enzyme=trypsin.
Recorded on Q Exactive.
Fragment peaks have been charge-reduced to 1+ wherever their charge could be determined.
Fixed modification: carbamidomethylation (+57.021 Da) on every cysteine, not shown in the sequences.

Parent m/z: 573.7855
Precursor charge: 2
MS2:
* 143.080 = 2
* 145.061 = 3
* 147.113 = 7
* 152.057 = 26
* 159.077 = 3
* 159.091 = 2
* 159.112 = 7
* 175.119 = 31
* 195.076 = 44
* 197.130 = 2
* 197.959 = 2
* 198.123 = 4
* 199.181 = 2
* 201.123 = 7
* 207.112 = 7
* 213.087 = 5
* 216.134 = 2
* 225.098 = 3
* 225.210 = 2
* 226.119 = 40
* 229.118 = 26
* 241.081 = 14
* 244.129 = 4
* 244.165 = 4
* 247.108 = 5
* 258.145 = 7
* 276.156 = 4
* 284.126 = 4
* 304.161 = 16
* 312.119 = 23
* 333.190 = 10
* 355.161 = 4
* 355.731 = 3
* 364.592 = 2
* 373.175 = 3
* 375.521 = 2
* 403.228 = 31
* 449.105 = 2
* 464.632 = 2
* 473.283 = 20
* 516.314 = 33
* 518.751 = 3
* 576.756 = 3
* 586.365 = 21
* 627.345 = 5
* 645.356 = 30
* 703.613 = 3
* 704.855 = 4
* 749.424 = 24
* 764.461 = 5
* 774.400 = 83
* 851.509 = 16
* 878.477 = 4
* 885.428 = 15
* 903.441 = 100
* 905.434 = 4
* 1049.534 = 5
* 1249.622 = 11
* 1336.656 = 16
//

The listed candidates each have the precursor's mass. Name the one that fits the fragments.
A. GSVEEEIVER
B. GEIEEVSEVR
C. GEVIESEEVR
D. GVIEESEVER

A: GSVEEEIVER. Matched b and y fragment ions: 10 for A, 2 for B, 2 for C and 3 for D.

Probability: 0.99
Fragment assignments: 145.06: b2, 175.12: y1, 201.12: int(VE-CO), 216.13: a3, 226.12: b3-H2O, 229.12: int(VE), 244.13: b3, 304.16: y2, 355.16: b4-H2O, 373.18: b4, 403.23: y3, 516.31: y4, 627.35: y5-H2O, 645.36: y5, 774.40: y6, 885.43: y7-H2O, 903.44: y7